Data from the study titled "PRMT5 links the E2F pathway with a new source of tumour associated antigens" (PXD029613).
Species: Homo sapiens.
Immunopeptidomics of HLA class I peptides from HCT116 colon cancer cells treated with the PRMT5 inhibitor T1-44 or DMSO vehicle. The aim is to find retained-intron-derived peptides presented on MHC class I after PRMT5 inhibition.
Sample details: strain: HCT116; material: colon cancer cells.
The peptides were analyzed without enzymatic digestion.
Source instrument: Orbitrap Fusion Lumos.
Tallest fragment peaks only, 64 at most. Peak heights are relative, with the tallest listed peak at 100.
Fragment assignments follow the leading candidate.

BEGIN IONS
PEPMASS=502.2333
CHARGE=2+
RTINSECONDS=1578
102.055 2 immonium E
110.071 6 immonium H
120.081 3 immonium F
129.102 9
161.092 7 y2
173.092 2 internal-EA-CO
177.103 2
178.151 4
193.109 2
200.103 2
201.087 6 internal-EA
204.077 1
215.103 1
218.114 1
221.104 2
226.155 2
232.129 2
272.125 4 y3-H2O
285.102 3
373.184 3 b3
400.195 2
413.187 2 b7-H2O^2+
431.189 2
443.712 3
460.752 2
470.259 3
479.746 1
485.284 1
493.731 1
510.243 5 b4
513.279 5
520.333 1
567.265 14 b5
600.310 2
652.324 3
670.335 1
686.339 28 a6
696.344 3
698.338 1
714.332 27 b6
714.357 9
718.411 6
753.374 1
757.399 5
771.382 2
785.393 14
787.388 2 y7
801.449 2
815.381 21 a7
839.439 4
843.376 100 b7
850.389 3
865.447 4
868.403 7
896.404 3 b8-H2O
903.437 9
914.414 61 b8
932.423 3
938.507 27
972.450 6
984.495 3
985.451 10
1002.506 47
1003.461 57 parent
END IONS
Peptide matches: {"SERHGFEAA": 0.99}
Mods: none; Molecular formula: C42H62N14O15; Monoisotopic mass: 1002.4519 Da; Precursor mass error: +0.1 ppm; Bond coverage: 7 of 8; From protein: Myosin-10 (MYH10, P35580); Protein positions: 40-48; Taxon: Homo sapiens